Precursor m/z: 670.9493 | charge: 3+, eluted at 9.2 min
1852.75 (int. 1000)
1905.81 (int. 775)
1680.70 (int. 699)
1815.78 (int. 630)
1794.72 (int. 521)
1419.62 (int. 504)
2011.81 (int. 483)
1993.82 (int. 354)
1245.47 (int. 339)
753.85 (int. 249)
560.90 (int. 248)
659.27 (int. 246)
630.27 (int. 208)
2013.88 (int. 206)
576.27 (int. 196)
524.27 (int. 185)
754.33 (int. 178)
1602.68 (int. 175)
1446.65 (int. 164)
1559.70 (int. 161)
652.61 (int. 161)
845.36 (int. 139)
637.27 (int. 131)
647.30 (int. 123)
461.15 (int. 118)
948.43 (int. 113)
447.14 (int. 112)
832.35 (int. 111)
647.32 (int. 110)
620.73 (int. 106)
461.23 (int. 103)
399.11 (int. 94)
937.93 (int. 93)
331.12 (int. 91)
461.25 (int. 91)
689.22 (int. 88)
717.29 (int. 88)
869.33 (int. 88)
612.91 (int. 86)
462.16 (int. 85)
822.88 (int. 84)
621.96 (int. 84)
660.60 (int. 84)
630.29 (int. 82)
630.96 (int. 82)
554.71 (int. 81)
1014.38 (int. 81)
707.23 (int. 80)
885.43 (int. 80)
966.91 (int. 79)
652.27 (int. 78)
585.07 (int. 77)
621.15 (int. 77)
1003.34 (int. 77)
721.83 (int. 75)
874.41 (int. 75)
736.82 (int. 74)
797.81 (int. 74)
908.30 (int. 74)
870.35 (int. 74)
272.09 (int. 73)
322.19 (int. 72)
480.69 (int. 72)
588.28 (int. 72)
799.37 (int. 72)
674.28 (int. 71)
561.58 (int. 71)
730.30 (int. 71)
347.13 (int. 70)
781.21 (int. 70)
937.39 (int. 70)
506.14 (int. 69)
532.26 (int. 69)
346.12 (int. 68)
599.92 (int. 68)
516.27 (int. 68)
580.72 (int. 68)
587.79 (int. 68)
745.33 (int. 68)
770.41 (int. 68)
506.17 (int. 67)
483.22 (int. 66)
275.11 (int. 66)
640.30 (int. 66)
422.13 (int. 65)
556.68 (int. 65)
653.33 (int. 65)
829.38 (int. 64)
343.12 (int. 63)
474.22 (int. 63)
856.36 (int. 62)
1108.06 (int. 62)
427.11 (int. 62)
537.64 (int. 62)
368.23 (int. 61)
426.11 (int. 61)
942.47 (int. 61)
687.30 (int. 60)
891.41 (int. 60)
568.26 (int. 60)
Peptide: GTGDC[Propionamide]SDEEVDGKADGADAK (confidence 70%)
Fragment ions: {"1852.75": "y18", "1680.70": "y16", "1419.62": "y14", "630.27": "y7-NH3", "647.30": "y7", "461.15": "internal SDEE", "461.23": "y5", "331.12": "b4", "689.22": "b7-H2O", "707.23": "b7", "588.28": "y12++", "474.22": "y10++"}

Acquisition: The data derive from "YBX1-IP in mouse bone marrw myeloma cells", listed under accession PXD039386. This sample is of Mus musculus origin. Proteolytic enzyme: trypsin. Instrument = Q Exactive HF; fragmentation = CID.